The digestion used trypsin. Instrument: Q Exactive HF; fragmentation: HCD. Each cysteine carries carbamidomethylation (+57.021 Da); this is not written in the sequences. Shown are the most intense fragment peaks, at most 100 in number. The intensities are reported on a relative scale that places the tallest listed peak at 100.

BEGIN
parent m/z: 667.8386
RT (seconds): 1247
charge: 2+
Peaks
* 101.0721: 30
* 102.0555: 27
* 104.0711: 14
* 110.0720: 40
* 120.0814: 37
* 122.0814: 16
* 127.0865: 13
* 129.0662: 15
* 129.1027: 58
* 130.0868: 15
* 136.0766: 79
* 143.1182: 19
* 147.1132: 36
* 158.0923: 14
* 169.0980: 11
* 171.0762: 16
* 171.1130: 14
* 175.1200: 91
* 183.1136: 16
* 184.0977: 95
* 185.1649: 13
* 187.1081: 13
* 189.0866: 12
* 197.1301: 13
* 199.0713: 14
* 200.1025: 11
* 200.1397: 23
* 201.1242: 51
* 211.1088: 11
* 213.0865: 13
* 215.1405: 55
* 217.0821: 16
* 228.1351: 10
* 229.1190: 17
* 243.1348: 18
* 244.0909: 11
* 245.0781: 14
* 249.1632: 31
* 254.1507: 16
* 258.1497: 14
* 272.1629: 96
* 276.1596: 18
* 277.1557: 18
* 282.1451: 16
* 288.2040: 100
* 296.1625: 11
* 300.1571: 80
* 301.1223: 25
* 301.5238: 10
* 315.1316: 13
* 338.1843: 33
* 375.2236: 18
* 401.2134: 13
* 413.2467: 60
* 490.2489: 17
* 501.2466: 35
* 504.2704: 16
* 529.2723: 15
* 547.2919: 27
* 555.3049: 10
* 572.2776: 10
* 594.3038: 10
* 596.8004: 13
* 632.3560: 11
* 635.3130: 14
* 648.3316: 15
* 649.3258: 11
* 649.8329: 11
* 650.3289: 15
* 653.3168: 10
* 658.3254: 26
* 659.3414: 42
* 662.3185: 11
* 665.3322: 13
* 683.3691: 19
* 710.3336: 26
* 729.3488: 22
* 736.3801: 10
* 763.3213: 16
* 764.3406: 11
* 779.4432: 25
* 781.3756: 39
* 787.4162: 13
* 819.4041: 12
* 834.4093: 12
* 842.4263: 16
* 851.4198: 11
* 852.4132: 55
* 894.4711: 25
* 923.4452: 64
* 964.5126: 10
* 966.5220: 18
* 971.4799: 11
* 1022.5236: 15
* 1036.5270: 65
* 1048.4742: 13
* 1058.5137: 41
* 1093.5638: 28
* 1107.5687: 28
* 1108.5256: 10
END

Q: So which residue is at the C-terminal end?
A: Arginine, written R.

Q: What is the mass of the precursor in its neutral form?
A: 1333.663 Da; that is (m/z − 1.00728) times 2.

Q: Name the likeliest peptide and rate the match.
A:
1. YLSELAEQPER 0.99

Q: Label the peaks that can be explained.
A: 101.07 immonium Q, 102.06 immonium E, 136.08 immonium Y, 158.09 y1-NH3, 175.12 y1, 249.16 a2, 277.16 b2, 401.21 y3, 529.27 y4, 658.33 y5, 659.34 b6-H2O, 729.35 y6, 842.43 y7, 971.48 y8, 1058.51 y9

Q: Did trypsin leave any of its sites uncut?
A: It has none.

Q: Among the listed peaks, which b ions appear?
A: b2.

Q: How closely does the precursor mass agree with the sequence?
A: Computed m/z 667.8330, giving +8.4 ppm error.

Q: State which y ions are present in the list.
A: y1, y3, y4, y5, y6, y7, y8 and y9.